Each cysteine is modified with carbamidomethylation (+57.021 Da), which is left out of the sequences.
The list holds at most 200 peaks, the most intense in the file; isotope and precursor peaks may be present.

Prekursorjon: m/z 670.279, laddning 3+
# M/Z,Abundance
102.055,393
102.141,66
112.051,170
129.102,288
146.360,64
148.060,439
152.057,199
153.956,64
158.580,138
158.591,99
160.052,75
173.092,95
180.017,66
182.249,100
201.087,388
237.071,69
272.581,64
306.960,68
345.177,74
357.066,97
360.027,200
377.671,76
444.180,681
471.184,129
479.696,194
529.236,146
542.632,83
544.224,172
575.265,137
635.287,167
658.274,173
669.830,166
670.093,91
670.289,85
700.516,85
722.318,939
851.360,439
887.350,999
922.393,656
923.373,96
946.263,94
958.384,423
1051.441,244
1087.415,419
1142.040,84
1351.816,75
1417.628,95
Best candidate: NREEENDAEAESEKTEE
How sure: 99%
Molecular formula: C77H121N23O40
Monoisotopic mass: 2007.8141 Da
Explained intensity: 65%
Bond coverage: 9 of 16
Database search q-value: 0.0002
From protein: Sec-independent protein translocase protein TatC (tatC, P69424)
Taxon: Escherichia coli
Precursor neutral mass: 2007.815 Da
Order taken from the database: N1-E4, N6-D7, E13-E16
Peak identities:
imm(E): 102.055
y1: 148.060
int. AE-CO: 173.092
int. AE: 201.087
int. SEK: 345.177
b7²⁺: 444.180
b8-NH3²⁺: 471.184
b8²⁺: 479.696
b4: 529.236
y5: 635.287
b5: 658.274
y6: 722.318
y7: 851.360
b7: 887.350
y8: 922.393
b8: 958.384
y9: 1051.441

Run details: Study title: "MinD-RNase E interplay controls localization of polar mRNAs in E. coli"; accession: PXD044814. Species: Escherichia coli. The sample: strain: chi1488 (minicell-producing); material: minicells (cell poles); extract: anti-GFP pull-down of MS2-GFP-bound RNA, on-bead tryptic digest. Proteolytic enzyme: trypsin. The instrument in this experiment was Q Exactive Plus. Peaks come from MaxQuant's processed lists, in which most multiply charged fragments are given as 1+.